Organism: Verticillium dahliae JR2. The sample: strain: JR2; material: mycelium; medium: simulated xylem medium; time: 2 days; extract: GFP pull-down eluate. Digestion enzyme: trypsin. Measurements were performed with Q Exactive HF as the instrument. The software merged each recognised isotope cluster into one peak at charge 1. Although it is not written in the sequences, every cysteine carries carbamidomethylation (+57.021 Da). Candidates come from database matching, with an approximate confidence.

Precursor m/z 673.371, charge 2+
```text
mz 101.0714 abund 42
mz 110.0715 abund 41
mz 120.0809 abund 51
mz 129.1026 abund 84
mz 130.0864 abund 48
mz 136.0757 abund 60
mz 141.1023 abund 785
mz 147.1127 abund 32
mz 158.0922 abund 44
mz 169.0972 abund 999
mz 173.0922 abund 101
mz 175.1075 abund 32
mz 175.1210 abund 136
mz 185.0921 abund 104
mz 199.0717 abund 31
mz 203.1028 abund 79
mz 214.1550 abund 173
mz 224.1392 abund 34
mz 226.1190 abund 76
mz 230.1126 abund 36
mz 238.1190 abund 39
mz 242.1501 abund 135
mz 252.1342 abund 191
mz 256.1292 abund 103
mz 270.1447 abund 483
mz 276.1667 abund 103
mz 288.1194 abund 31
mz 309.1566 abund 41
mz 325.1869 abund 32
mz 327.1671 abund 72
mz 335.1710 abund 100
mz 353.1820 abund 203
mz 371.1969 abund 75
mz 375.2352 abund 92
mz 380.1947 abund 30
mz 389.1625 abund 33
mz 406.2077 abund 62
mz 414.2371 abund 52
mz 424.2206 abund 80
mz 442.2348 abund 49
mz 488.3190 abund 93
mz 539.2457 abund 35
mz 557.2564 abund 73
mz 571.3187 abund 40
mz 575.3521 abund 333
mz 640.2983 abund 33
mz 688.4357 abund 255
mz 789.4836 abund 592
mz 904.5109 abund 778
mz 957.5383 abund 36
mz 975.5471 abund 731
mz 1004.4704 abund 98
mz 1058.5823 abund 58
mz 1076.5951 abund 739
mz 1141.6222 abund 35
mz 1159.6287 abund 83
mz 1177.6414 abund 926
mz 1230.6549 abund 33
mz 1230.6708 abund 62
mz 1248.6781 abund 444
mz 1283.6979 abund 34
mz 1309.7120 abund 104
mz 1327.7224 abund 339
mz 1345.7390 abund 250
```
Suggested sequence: PATTADTLSLVTR
How sure: firm, 99%
Mods: none; Intensity explained: 83%; Bonds covered: 12 of 12; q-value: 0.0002; Protein match: MPN domain-containing protein (BJF96_g1244, A0A366PLS8); Measured neutral mass: 1344.727 Da; Order not fixed by the main ion series: none
Annotation: a2 = 141.1023; y1-NH3 = 158.0922; b2 = 169.0972; AT internal = 173.0922; TT-CO internal = 175.1075; y1 = 175.1210; TT-H2O internal = 185.0921; TT internal = 203.1028; a3 = 242.1501; b3-H2O = 252.1342; b3 = 270.1447; y2 = 276.1667; TAD internal = 288.1194; b4-H2O = 353.1820; b4 = 371.1969; y3 = 375.2352; a5 = 414.2371; b5-H2O = 424.2206; b5 = 442.2348; y4 = 488.3190; b6-H2O = 539.2457; b6 = 557.2564; y5 = 575.3521; b7-H2O = 640.2983; y6 = 688.4357; y7 = 789.4836; y8 = 904.5109; y9-H2O = 957.5383; y9 = 975.5471; y10-H2O = 1058.5823; y10 = 1076.5951; y11-H2O = 1159.6287; y11 = 1177.6414; y12-H2O = 1230.6708; y12 = 1248.6781; precursor = 1345.7390